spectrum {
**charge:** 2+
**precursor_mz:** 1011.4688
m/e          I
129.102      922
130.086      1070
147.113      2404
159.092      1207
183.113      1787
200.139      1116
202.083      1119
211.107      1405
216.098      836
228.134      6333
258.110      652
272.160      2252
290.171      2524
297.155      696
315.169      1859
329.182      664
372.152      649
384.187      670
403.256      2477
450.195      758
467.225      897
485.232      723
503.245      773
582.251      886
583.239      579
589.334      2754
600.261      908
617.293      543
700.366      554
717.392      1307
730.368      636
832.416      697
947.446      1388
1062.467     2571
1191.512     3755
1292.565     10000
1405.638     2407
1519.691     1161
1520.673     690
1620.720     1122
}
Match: LNSSTNLTEDDDQWLE[+14.0157]K, 90%
Theoretical neutral mass: 2020.9225 Da
Error: +0.2 ppm
Intensity explained: 90%
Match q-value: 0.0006
Order taken from the database: L1-N2
Fragment annotation: 129.102 (y1-H2O), 130.086 (y1-NH3), 147.113 (y1), 159.092 (imm(W)), 200.139 (a2), 202.083 (internal NS), 211.107 (b2-NH3), 216.098 (internal TN), 228.134 (b2), 272.160 (y2-H2O), 290.171 (y2), 297.155 (b3-H2O), 315.169 (b3), 329.182 (internal TNL), 384.187 (b4-H2O), 403.256 (y3), 485.232 (b5-H2O), 503.245 (b5), 589.334 (y4), 600.261 (b6-NH3), 617.293 (b6), 700.366 (y5-NH3), 717.392 (y5), 730.368 (b7), 832.416 (y6), 947.446 (y7), 1062.467 (y8), 1191.512 (y9), 1292.565 (y10), 1405.638 (y11), 1519.691 (y12), 1620.720 (y13)

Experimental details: The sample is from Bacillus subtilis subsp. subtilis str. 168. Peptides were produced with trypsin as the protease. Spectra were acquired on Q Exactive.